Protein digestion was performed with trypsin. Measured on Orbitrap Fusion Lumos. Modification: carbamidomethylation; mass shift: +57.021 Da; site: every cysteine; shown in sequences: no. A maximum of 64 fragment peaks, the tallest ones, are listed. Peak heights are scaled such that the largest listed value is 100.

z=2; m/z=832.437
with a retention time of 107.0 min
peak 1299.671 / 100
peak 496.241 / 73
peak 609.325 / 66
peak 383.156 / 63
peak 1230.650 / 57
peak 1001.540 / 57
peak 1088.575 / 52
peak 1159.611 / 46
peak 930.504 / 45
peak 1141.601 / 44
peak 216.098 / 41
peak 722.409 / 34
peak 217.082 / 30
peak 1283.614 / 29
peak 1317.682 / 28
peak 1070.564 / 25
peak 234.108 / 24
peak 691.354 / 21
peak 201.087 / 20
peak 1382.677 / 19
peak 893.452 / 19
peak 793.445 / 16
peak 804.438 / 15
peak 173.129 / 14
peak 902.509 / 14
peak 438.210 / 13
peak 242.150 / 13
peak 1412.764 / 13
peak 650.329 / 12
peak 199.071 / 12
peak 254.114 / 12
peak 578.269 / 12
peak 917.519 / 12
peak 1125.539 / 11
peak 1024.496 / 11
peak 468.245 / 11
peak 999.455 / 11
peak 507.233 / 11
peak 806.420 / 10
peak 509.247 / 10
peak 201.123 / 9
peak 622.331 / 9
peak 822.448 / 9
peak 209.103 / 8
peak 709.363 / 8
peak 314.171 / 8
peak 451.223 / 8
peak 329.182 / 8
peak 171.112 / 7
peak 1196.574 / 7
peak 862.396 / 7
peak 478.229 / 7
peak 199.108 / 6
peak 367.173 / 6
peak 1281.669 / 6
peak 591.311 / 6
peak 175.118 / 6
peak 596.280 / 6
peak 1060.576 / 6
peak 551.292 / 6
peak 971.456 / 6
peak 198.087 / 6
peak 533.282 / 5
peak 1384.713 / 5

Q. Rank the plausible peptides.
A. (-17.03)-QAAELLLAHASAASLQS
Confidence: near certain, 99%
Next best: -

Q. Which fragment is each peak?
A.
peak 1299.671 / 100 b14-H2O+
peak 496.241 / 73 b5+
peak 609.325 / 66 b6+
peak 383.156 / 63 b4+
peak 1230.650 / 57 b13+
peak 1001.540 / 57 b10+
peak 1088.575 / 52 b11+
peak 1159.611 / 46 b12+
peak 930.504 / 45 b9+
peak 1141.601 / 44 b12-H2O+
peak 216.098 / 41 y2-H2O+
peak 722.409 / 34 b7+
peak 217.082 / 30 y2-NH3+
peak 1283.614 / 29 ?
peak 1317.682 / 28 b14+
peak 1070.564 / 25 b11-H2O+
peak 234.108 / 24 y2+
peak 691.354 / 21 ?
peak 201.087 / 20 AE internal
peak 1382.677 / 19 ?
peak 893.452 / 19 ?
peak 793.445 / 16 b8+
peak 804.438 / 15 ?
peak 173.129 / 14 SL-CO internal
peak 902.509 / 14 a9+
peak 438.210 / 13 ?
peak 242.150 / 13 LQ internal
peak 1412.764 / 13 b15-H2O+
peak 650.329 / 12 ?
peak 199.071 / 12 ?
peak 254.114 / 12 b3+
peak 578.269 / 12 ?
peak 917.519 / 12 ?
peak 1125.539 / 11 ?
peak 1024.496 / 11 ?
peak 468.245 / 11 a5+
peak 999.455 / 11 ?
peak 507.233 / 11 ?
peak 806.420 / 10 ?
peak 509.247 / 10 ?
peak 201.123 / 9 SL internal
peak 622.331 / 9 ?
peak 822.448 / 9 ?
peak 209.103 / 8 AH internal
peak 709.363 / 8 ?
peak 314.171 / 8 AEL internal
peak 451.223 / 8 ?
peak 329.182 / 8 y3-H2O+
peak 171.112 / 7 ?
peak 1196.574 / 7 ?
peak 862.396 / 7 ?
peak 478.229 / 7 b5-H2O+
peak 199.108 / 6 ?
peak 367.173 / 6 AHAS internal
peak 1281.669 / 6 ?
peak 591.311 / 6 b6-H2O+
peak 175.118 / 6 ?
peak 596.280 / 6 ?
peak 1060.576 / 6 a11+
peak 551.292 / 6 ?
peak 971.456 / 6 ?
peak 198.087 / 6 ?
peak 533.282 / 5 ?
peak 1384.713 / 5 ?

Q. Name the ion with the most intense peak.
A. The peak at m/z 1299.671 is the ion b14-H2O+, which here means the first 14 residues (QAAELLLAHASAAS), charge 1+ after loss of water.

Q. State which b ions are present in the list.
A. b3, b4, b5, b6, b7, b8, b9, b10, b11, b12, b13 and b14.

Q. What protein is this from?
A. MICOS complex subunit MIC60 (g.31309, A0A1B6GI26, Cuerna arida), residues 94 to 110.

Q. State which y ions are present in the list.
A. y2.